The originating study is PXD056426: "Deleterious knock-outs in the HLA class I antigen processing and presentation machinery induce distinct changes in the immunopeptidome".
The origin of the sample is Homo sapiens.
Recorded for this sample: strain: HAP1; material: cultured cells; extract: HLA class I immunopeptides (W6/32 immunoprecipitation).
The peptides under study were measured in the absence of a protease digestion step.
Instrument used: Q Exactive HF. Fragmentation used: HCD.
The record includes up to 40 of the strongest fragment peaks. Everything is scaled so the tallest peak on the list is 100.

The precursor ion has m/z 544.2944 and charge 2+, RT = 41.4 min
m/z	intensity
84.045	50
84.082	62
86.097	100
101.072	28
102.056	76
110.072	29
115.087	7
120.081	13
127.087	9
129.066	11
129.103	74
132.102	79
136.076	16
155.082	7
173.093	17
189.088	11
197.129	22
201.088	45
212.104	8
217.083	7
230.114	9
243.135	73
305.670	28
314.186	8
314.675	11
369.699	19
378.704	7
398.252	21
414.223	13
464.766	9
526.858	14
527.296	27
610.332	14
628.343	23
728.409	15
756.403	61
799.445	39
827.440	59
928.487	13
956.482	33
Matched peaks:
84.045	imm(E-H2O)
86.097	imm(L/I)
101.072	imm(Q)
102.056	imm(E)
132.102	y1
173.093	int AE-CO
201.088	int AE
212.104	int TQ-H2O
230.114	int TQ
243.135	y2-H2O
305.670	b5-H2O++
314.675	b5++
369.699	b6-H2O++
378.704	b6++
398.252	b3
414.223	b7++
527.296	b4
610.332	b5-H2O
628.343	b5
728.409	a6
756.403	b6
799.445	a7
827.440	b7
928.487	a8
956.482	b8
Proposed sequence: RIQETQAEL (confidence 0.99)
Modifications: none
Calculated mass: 1086.5669 Da
Intensity explained: 74%
Bond coverage: 6 of 8
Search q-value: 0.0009
From protein: DNA replication licensing factor MCM6 (MCM6, Q14566)
Location: 207-215
Order not shown by the fragments: R1-Q3